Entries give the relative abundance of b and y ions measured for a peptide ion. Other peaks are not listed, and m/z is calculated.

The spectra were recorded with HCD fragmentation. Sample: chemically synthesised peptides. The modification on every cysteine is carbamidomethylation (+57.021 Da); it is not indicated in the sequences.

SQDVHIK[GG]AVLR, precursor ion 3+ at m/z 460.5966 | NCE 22
175.119	1	y1
216.098	19	b2
288.203	1	y2
331.125	3	b3
350.727	1	y5^2+
387.271	2	y3
407.269	4	y6^2+
458.309	6	y4
461.741	2	b7^2+
475.798	9	y7^2+
525.333	13	y8^2+
567.252	2	b5
582.846	100	y9^2+
646.875	7	y10^2+
700.446	3	y5
813.531	2	y6

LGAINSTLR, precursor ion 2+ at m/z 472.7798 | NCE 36
171.113	65	b2
175.119	24	y1
242.150	43	b3
288.203	7	y2
389.251	6	y3
476.283	39	y4
590.326	100	y5
703.410	31	y6
774.447	24	y7
831.468	77	y8

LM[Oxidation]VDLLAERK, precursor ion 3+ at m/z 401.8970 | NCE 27
147.113	2	y1
152.111	4	y2^2+
252.150	9	y4^2+
261.127	16	b2
303.214	8	y2
308.692	7	y5^2+
360.195	3	b3
365.235	13	y6^2+
422.748	12	y7^2+
432.257	20	y3
472.282	37	y8^2+
475.222	26	b4
503.294	100	y4
545.800	39	y9^2+
588.306	15	b5
616.378	26	y5
701.390	1	b6
729.462	11	y6
844.489	17	y7
943.557	1	y8

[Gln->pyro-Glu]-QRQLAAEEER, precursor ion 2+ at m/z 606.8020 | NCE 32
175.119	53	y1
268.140	45	b2
304.162	100	y2
390.704	2	b7^2+
396.199	7	b3
433.204	24	y3
509.283	7	b4
562.247	13	y4
580.320	14	b5
633.284	33	y5
651.357	15	b6
704.321	35	y6
780.400	26	b7
817.405	14	y7
909.442	48	b8
945.464	22	y8
1038.485	20	b9

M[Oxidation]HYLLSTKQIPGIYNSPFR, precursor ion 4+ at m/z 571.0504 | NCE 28
175.119	13	y1
210.124	5	y3^2+
285.102	16	b2
392.193	11	y6^2+
419.240	45	y3
448.165	8	b3
506.272	45	y4
559.787	5	b9^2+
561.249	11	b4
616.329	34	b10^2+
620.315	74	y5
646.343	11	y11^2+
674.333	21	b5
693.366	100	b12^2+
749.908	63	b13^2+
761.365	8	b6
783.378	47	y6
953.484	5	y8
1231.650	5	b10